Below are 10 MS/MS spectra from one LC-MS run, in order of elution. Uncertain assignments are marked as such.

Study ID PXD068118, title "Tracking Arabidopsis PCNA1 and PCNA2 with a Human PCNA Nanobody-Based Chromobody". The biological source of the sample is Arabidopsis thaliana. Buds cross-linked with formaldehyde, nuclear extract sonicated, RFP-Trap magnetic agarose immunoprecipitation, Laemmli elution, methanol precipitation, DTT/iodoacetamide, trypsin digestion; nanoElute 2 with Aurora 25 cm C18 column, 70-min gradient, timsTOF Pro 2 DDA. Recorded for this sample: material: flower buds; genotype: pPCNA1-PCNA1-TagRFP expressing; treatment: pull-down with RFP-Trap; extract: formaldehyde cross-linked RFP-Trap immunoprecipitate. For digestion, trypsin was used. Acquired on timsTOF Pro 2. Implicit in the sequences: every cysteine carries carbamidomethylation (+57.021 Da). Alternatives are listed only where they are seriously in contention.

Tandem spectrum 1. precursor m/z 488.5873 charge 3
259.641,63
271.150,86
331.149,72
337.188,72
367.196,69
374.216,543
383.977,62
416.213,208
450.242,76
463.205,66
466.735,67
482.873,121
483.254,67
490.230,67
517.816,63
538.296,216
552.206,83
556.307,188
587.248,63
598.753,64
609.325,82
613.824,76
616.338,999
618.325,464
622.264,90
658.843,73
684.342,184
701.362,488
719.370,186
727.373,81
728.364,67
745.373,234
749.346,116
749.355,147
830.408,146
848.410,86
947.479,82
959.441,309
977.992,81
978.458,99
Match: EVKAQYEEIAQR
Chance of being right: 0.90
Monoisotopic mass: 1462.7416 Da | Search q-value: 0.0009 | Order not shown by the fragments: E1-V2, K3-Q5, E8-I9, A10-R12
Peaks accounted for:
374.22,y3
538.30,b5-H2O
556.31,b5
609.33,y10-H2O(2+)
616.34,y5
618.33,y10(2+)
658.84,y11-H2O(2+)
701.36,b6-H2O
719.37,b6
727.37,y6-H2O
728.36,y6-NH3
745.37,y6
830.41,b7-H2O
848.41,b7
959.44,b8-H2O

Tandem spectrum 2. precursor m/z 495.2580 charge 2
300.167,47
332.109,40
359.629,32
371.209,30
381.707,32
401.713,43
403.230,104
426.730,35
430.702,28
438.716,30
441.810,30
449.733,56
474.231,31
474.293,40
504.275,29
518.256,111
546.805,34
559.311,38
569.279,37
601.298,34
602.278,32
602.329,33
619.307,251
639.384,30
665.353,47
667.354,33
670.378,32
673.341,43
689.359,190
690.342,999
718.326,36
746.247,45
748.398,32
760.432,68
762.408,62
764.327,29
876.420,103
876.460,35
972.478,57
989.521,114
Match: LWATN(deam)EVR
Chance of being right: 0.99
Monoisotopic mass: 988.4978 Da | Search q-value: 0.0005 | Order not shown by the fragments: E6-R8
Peaks accounted for:
300.17,b2
371.21,b3
403.23,y3
438.72,y7(2+)
518.26,y4
569.28,b5-H2O
601.30,y5-H2O
602.28,y5-NH3
619.31,y5
690.34,y6
876.42,y7

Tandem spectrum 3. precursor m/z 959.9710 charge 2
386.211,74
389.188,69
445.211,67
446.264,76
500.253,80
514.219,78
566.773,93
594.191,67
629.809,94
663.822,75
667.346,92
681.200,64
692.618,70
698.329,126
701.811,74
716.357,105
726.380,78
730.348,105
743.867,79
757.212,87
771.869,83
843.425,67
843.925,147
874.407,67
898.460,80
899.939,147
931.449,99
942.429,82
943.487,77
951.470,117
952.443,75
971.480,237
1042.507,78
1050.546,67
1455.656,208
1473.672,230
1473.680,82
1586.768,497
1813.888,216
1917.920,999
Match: TEELNREVATNSELVQS
Chance of being right: 0.90
Monoisotopic mass: 1917.9280 Da | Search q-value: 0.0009 | Order not shown by the fragments: T1-V8, T10-E13
Peaks accounted for:
446.26,y4
663.82,b12-H2O(2+)
843.43,b15(2+)
898.46,b16-H2O(2+)
931.45,y9-NH3
943.49,a8
951.47,precursor-NH3(2+)
971.48,b8
1042.51,b9
1455.66,b13-H2O
1473.68,b13
1586.77,b14
1813.89,b16

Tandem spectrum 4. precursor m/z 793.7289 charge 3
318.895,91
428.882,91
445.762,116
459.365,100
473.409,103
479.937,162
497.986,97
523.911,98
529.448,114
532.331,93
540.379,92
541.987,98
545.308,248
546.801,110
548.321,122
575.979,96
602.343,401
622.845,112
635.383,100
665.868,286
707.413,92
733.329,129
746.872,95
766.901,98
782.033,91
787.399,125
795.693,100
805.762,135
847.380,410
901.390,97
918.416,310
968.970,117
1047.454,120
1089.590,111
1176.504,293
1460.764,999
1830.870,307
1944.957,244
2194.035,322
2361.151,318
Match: no confident match

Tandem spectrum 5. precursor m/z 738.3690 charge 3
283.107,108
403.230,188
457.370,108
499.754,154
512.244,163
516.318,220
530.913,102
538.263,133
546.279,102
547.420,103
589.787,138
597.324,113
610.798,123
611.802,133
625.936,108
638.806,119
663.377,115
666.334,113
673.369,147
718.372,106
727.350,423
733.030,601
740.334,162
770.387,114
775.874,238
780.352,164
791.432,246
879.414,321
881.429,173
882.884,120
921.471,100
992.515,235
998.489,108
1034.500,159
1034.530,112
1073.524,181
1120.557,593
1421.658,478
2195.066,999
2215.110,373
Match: LGEHN(deam)IDVLEGNEQFINAAK via the M+1 peak
Chance of being right: 0.90
Monoisotopic mass: 2211.0808 Da | Order not shown by the fragments: L1-D7, N12-E13, N17-K20
Peaks accounted for:
403.23,y4
516.32,y5
546.28,y10(2+)
589.79,b11(2+)
610.80,y11(2+)
663.38,y6
780.35,b7
791.43,y7
879.41,b8
992.52,b9
1034.53,y9
1073.52,y10-H2O
1421.66,b13

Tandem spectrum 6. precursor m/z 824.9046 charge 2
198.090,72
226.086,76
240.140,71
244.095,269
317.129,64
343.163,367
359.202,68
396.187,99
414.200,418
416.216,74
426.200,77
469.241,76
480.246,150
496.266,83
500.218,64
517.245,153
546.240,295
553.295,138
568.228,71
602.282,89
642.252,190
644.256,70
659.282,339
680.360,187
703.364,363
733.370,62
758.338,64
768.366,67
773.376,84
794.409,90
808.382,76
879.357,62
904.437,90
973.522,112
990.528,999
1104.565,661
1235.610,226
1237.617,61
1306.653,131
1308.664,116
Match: N(deam)QVAMNPVNTVFDAK
Chance of being right: 0.65
Next best: NQ(deam)VAMNPVNTVFDAK (0.30)
Peaks accounted for (top candidate):
226.09,b2-H2O
244.10,b2
317.13,int AMN
343.16,b3
396.19,b4-H2O
414.20,b4
480.25,y4
642.25,b6-NH3
659.28,b6
680.36,y6
703.36,y13(2+)
794.41,y7
990.53,y9
1104.57,y10
1235.61,y11
1306.65,y12

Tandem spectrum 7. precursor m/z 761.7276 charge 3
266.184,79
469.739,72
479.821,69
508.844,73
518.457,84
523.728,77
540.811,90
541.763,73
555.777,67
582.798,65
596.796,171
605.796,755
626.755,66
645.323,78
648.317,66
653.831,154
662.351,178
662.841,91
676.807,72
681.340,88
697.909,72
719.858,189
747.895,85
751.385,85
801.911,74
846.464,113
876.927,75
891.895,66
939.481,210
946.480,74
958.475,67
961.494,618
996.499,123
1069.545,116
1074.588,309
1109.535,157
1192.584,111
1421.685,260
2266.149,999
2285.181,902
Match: no peptide assigned

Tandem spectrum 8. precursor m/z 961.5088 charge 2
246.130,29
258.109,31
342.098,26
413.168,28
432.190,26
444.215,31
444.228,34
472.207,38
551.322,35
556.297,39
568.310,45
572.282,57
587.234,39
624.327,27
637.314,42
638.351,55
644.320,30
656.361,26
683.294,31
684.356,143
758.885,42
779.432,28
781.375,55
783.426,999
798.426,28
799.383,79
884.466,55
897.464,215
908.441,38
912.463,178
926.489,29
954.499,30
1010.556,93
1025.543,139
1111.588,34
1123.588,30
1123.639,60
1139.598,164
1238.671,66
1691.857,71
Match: VLQN(deam)DIDLLNPPAELEK
Chance of being right: 0.70
Next best: VLQ(deam)NDIDLLNPPAELEK (0.20)
Peaks accounted for (top candidate):
472.21,int LQN(deam)D
572.28,y5-NH3
656.36,a6
684.36,b6
781.38,b7-H2O
783.43,y7
799.38,b7
897.46,y8
912.46,b8
1010.56,y9
1025.54,b9
1123.64,y10
1139.60,b10
1238.67,y11
1691.86,y15-H2O

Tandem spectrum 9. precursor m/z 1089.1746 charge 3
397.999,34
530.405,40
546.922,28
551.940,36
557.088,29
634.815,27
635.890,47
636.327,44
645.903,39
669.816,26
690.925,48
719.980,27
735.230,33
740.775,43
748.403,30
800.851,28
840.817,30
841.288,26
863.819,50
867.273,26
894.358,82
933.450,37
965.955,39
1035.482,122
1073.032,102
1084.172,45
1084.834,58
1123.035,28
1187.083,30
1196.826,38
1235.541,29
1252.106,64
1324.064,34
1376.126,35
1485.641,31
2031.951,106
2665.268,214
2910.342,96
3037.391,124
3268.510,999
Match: DIENQYETQITQ(deam)IEHEVSSSGQEVQSSAK
Chance of being right: 0.20
Next best: DIEN(deam)QYETQITQIEHEVSSSGQEVQSSAK (0.15); DIENQ(deam)YETQITQIEHEVSSSGQEVQSSAK (0.05)
Peaks accounted for (top candidate):
933.45,y9
965.96,y18(2+)
1073.03,y20(2+)
1252.11,y23(2+)
1324.06,b23(2+)
2031.95,y19
3037.39,y27

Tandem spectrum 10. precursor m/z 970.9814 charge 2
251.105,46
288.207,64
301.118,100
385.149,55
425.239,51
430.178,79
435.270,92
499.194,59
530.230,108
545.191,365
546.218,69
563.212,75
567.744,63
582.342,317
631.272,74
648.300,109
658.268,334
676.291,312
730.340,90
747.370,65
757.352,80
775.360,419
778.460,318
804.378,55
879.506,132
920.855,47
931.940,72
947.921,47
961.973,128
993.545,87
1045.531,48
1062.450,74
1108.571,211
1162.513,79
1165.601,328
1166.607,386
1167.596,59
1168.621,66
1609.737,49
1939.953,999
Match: EGNFDLVGN(deam)NTPVFFIR via the M+1 peak
Chance of being right: 0.75
Next best: EGNFDLVGNN(deam)TPVFFIR via the M+1 peak (0.15)
Peaks accounted for (top candidate):
288.21,y2
301.12,b3
430.18,b4-H2O
435.27,y3
545.19,b5-H2O
563.21,b5
582.34,y4
648.30,a6
676.29,b6
747.37,a7
757.35,b7-H2O
775.36,b7
778.46,y6
879.51,y7
961.97,precursor-NH3(2+)
993.55,y8
1108.57,y9
1162.51,b11
1165.60,y10
1166.61,y10 13C
1939.95,precursor